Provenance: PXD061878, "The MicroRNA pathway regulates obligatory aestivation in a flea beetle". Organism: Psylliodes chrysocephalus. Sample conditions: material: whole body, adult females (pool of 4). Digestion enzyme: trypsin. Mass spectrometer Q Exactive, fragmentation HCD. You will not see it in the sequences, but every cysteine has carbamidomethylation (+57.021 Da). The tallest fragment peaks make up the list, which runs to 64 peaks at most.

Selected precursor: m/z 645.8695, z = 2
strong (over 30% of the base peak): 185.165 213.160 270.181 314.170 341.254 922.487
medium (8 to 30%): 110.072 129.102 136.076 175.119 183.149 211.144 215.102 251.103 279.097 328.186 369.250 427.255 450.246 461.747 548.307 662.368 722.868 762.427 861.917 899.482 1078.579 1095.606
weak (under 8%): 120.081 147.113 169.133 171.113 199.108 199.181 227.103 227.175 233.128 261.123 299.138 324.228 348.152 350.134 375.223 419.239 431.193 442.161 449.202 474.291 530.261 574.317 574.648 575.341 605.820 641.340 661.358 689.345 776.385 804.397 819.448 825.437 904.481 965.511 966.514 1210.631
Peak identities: 147.113 y1 +K, 375.223 y3 +LD, 474.291 y4 +V, 575.341 y5 +T, 662.368 y6 +S, 825.437 y7 +Y, 922.487 y8 +P, 461.747 y8++, 1078.579 y10 +GV, 213.160 b2 +VL, 270.181 b3 +G, 369.250 b4 +V, 129.102 y1-H2O, 904.481 y8-H2O, 185.165 a2, 341.254 a4, 171.113 int LG, 233.128 int PY-CO, 251.103 int YS, 261.123 int PY, 328.186 int VLD, 348.152 int PYS, 449.202 int PYST, 661.358 int PYSTVL, 136.076 Imm-Y
Proposed peptide: VLGVPYSTVLDK
Estimated confidence: firm, 99%
Calculated monoisotopic mass: 1289.7231 Da
Error: +1.0 ppm
Explained intensity: 61%
Backbone bonds with an ion: 9 of 11
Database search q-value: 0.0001
From protein: FAS1 domain-containing protein (PSYICH_LOCUS11310, A0A9P0D619)
Position in protein: 378-389
Species: Psylliodes chrysocephalus
Precursor neutral mass: 1289.724 Da
Order not fixed by the main ion series: V1-L2, L10-D11